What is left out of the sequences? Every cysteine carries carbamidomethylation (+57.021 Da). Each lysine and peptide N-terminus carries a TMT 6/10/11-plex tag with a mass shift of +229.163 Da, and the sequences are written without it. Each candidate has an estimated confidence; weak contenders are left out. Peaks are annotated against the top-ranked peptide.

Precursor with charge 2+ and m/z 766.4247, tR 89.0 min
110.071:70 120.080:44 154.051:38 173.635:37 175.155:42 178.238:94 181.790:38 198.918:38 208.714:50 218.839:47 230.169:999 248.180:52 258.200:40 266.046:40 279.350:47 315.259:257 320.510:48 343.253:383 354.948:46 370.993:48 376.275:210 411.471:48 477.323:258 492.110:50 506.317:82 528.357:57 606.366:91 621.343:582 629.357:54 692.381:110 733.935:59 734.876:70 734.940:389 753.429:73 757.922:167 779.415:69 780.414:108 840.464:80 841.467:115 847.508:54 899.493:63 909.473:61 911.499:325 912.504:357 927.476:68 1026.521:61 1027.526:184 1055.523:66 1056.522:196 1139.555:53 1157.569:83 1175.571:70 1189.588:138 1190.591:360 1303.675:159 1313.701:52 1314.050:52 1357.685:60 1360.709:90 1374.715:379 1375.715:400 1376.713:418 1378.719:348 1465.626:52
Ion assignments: 376.275 (y1), 477.323 (y2), 840.464 (y5), 911.499 (y6), 1026.521 (y7), 1189.588 (y8), 343.253 (b1), 506.317 (b2), 621.343 (b3), 692.381 (b4), 1055.523 (b7), 315.259 (a1), 1027.526 (a7), 120.080 (imm F), 230.169 (tag ion), 912.504 (y6 M+1)
Best candidate: IYDADTFTK, probability 99%
Chemical formula: C65[13C]8H112N12[15N]2O21
Monoisotopic mass: 1530.8336 Da
Precursor mass error: +0.8 ppm
Cleavages seen: 6 of 8
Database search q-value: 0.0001
From protein: EF-hand domain-containing family member C2 (EFHC2, A0ABI7VU74)
Residues: 167-175
Protein's organism: Felis catus

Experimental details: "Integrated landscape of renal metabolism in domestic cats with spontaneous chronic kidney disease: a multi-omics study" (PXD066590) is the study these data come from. Sample origin: Felis catus. The proteins underwent trypsin digestion. Which instrument? Orbitrap Fusion Lumos.